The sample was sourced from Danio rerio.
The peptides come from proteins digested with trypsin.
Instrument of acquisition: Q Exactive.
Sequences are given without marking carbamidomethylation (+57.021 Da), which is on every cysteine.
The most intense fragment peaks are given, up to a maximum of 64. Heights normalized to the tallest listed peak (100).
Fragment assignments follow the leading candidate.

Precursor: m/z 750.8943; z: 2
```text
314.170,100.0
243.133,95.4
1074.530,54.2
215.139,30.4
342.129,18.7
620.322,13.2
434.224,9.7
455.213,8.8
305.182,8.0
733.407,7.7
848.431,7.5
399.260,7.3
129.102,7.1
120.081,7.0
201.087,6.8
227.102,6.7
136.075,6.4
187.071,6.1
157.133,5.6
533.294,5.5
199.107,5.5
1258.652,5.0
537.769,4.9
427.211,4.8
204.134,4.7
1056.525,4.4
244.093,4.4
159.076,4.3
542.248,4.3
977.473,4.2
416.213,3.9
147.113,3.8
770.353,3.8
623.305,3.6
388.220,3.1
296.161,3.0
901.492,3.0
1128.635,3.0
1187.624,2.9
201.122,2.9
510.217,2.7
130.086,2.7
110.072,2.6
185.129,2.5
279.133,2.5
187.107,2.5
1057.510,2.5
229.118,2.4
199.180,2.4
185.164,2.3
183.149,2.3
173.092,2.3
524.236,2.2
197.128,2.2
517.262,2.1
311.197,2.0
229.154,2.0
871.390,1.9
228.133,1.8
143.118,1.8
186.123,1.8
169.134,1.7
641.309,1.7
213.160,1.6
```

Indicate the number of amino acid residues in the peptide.
The peptide has 14 residues.

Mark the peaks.
147.113 = y1 | 204.134 = y2 | 305.182 = y3 | 434.224 = y4 | 533.294 = y5 | 620.322 = y6 | 733.407 = y7 | 848.431 = y8 | 977.473 = y9 | 1074.530 = y10 | 537.769 = y10 2+ | 1187.624 = y11 | 1258.652 = y12 | 243.133 = b2 | 314.170 = b3 | 129.102 = y1-H2O | 130.086 = y1-NH3 | 186.123 = y2-H2O | 187.107 = y2-NH3 | 416.213 = y4-H2O | 1056.525 = y10-H2O | 1057.510 = y10-NH3 | 296.161 = b3-H2O | 215.139 = a2 | 157.133 = int(AL-CO) | 159.076 = int(TG) | 173.092 = int(EA-CO) | 185.129 = int(AL) | 199.107 = int(PE-CO) | 201.087 = int(EA) | 201.122 = int(IS) | 227.102 = int(PE) | 229.118 = int(DI) | 342.129 = int(PED) | 455.213 = int(LPED) | 542.248 = int(PEDIS) | 641.309 = int(PEDISV)

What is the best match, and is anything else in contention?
{"IEALPEDISVETGK": 0.99}
Probably mixed in: DAGEGGLSLAIEGPSK (2+), giving 187.071 = b2 | 244.093 = b3 | 388.220 = y4 | 517.262 = y5 | 901.492 = y9